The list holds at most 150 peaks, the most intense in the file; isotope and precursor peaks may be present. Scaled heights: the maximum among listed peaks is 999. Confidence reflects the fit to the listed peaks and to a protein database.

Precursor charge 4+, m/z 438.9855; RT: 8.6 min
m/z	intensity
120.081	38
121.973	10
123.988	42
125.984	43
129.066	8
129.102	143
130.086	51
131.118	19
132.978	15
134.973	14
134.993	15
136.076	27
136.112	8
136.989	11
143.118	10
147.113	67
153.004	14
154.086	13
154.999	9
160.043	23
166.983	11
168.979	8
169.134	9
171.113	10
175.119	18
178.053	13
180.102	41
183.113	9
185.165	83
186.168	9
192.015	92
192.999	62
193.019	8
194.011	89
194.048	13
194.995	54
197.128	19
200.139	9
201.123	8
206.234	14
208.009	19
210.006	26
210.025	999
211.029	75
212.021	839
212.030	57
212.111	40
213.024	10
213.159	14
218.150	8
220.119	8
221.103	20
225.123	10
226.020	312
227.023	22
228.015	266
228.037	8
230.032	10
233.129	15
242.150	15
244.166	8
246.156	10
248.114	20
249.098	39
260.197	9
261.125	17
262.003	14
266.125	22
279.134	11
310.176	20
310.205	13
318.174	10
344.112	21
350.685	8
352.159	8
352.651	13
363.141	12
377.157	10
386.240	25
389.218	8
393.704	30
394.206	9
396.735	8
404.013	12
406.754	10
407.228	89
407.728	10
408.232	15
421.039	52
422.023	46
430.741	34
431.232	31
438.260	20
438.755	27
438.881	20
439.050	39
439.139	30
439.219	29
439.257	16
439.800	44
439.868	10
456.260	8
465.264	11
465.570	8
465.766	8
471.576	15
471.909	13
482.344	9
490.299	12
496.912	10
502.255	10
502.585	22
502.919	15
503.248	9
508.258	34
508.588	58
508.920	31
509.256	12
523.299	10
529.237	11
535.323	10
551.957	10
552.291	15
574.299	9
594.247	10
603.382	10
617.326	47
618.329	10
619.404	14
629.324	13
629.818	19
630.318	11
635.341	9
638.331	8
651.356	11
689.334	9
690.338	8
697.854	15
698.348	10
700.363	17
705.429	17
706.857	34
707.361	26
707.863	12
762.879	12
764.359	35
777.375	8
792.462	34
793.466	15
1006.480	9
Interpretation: VIQHQSMHSGLKPYK
Probability: 90%
Alternatives: none found
Modifications: none
Theoretical neutral mass: 1751.9141 Da
Mass error: -0.7 ppm
Share of listed intensity explained: 15%
Protein's organism: Homo sapiens
Fragment annotation: 129.10 is y1-18; 130.09 is y1-17; 136.08 is imm. Y; 147.11 is y1; 185.17 is a2; 186.17 is a2 13C; 213.16 is b2; 310.18 is y2; 389.22 is y3-18; 396.74 is y7^2+; 407.23 is y3; 408.23 is y3 13C; 456.26 is y8-18^2+; 465.26 is y8^2+; 465.77 is y8^2+ 13C; 471.58 is y12^3+; 471.91 is y12^3+ 13C; 535.32 is y4; 551.96 is y14^3+; 552.29 is y14^3+ 13C; 574.30 is y10^2+; 629.32 is y11-18^2+; 629.82 is y11-17^2+; 630.32 is y11-17^2+ 13C; 638.33 is y11^2+; 697.85 is y12-18^2+; 705.43 is y6; 706.86 is y12^2+; 707.36 is y12^2+ 13C; 707.86 is y12^2+ 13C2; 792.46 is y7; 793.47 is y7 13C

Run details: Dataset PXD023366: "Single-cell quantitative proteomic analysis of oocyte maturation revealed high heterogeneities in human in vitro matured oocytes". Source organism: Homo sapiens. Recorded for this sample: material: oocyte (single cell); time: metaphase II; treatment: in vitro maturation. The digesting enzyme was trypsin. The peptide ions were fragmented by HCD; the mass spectrometer was Q Exactive HF.